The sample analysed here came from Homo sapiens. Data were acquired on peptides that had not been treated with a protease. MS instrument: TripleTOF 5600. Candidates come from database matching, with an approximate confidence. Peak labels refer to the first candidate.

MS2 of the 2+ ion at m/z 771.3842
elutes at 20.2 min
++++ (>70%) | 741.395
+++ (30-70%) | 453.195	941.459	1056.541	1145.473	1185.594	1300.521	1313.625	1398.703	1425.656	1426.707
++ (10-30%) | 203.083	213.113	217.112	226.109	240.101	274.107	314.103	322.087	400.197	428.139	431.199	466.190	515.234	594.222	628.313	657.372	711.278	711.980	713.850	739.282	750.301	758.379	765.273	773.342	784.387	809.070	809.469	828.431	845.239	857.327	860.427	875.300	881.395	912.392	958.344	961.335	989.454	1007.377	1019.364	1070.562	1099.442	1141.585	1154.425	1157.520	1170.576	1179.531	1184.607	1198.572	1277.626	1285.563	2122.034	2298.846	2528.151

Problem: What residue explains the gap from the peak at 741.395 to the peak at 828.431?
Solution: Observed 87.036, residue mass 87.032, matched to serine (S).

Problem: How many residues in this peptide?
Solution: Its length is 13 residues.

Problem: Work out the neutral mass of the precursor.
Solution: 1540.754 Da; that is (m/z − 1.00728) times 2.

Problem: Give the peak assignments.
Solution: 400.197 [b3 +DQR], 515.234 [b4 +D], 628.313 [b5 +L], 741.395 [b6 +I], 828.431 [b7 +S], 1056.541 [b9 +NN], 1185.594 [b10 +E], 1313.625 [b11 +Q], 1426.707 [b12 +L], 713.850 [b12++], 1398.703 [a12]

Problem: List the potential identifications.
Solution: DQRDLISNNEQLP - confident

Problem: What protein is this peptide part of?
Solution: HLA class II histocompatibility antigen gamma chain (CD74, P04233), residues 19 to 31.

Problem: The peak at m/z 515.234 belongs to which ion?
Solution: mz=515.234; ion=b4; description=the first 4 residues (DQRD), charge 1+